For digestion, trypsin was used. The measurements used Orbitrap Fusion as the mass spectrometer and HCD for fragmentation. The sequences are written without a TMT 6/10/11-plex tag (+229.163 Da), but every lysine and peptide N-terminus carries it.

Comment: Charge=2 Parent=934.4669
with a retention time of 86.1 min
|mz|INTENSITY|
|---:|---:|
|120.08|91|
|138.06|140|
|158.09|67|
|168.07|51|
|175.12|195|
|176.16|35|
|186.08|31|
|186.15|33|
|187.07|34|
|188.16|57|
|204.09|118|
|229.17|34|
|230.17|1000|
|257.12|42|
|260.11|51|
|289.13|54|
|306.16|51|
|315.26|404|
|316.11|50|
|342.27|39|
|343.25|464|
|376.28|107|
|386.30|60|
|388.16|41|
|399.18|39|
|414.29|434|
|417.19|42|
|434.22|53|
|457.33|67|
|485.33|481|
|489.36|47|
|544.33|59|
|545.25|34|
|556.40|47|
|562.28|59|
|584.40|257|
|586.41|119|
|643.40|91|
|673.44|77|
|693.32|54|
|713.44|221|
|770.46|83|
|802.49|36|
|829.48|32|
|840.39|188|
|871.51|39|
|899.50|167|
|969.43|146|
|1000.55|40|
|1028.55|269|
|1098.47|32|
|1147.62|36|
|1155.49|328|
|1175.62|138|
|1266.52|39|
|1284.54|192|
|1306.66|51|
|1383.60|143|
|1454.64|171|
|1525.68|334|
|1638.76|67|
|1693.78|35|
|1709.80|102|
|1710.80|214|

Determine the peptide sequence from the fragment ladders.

The precursor sits at m/z 934.4669 with charge 2+, so the neutral mass is 1866.919 Da.

The y series goes from the C-terminus, and its starting value is water plus a proton (19.018):
y1 175.12: +156.10 = R
y2 306.16: +131.04 = M
y3 434.22: +128.06 = Q
y4 562.28: +128.06 = Q
y5 693.32: +131.04 = M
y6 840.39: +147.07 = F
y7 969.43: +129.04 = E
y8 1098.47: +129.04 = E
y9 1155.49: +57.02 = G
y10 1284.54: +129.05 = E
y11 1383.60: +99.06 = V
y12 1454.64: +71.04 = A
y13 1525.68: +71.04 = A
From the final y ion to the full peptide (MH+): 342.25 = L/I with the terminal +229.16

The b ions, taken from the N-terminus, build up from a proton (1.007):
b1 343.25: +342.24 = L/I with the terminal +229.16
b2 414.29: +71.04 = A
b3 485.33: +71.04 = A
b4 584.40: +99.07 = V
b5 713.44: +129.04 = E
b6 770.46: +57.02 = G
b7 899.50: +129.04 = E
b8 1028.55: +129.05 = E
b9 1175.62: +147.07 = F
b10 1306.66: +131.04 = M

Answer: the peptide is IAAVEGEEFMQQMR, with calculated mass 1866.917 Da. Telling L from I takes more than these masses.

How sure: 99%
Identified fragments: 120.08: imm F, 158.09: y1-NH3, 175.12: y1, 187.07: EG internal, 230.17: cleaved tag, 257.12: QQ internal, 260.11: MQ internal, 289.13: y2-NH3, 306.16: y2, 315.26: a1, 316.11: EGE internal, 343.25: b1, 386.30: a2, 388.16: MQQ internal, 414.29: b2, 417.19: y3-NH3, 434.22: y3, 457.33: a3, 485.33: b3, 545.25: y4-NH3, 556.40: a4, 562.28: y4, 584.40: b4, 693.32: y5, 713.44: b5, 770.46: b6, 840.39: y6, 871.51: a7, 899.50: b7, 969.43: y7, 1000.55: a8, 1028.55: b8, 1098.47: y8, 1147.62: a9, 1155.49: y9, 1175.62: b9, 1266.52: y10-H2O, 1284.54: y10, 1306.66: b10, 1383.60: y11, 1454.64: y12, 1525.68: y13